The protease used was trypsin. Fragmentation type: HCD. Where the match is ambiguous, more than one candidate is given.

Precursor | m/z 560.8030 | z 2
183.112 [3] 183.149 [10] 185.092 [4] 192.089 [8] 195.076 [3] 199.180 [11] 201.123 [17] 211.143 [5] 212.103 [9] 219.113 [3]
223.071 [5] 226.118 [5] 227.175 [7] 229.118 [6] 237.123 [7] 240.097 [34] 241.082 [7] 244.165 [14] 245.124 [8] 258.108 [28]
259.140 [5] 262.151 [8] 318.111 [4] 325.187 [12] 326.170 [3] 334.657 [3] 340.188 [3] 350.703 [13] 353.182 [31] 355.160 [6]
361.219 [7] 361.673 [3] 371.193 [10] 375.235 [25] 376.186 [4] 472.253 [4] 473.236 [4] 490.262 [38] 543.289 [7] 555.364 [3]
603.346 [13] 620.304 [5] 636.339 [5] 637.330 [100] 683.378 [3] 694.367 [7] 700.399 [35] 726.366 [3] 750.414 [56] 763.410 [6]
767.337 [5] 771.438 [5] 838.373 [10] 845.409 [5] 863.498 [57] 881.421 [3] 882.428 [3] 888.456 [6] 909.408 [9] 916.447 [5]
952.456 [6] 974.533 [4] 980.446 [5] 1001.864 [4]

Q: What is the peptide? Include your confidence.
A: EQLIFDLSR, 99%

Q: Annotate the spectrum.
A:
  637.330 y5
  863.498 y7
  750.414 y6
  490.262 y4
  240.097 b2-H2O
  353.182 b3-H2O
  258.108 b2
  375.235 y3
  201.123 int(LS)
  199.180 int(LI-CO)
  371.193 b3
  262.151 y2
  245.124 y2-NH3
  237.123 y4-NH3++
  227.175 int(LI)
  241.082 b2-NH3
  229.118 int(DL)
  620.304 y5-NH3
  473.236 y4-NH3
  472.253 y4-H2O
  974.533 y8-NH3
  376.186 int(IFD)
  183.112 int(LS-H2O)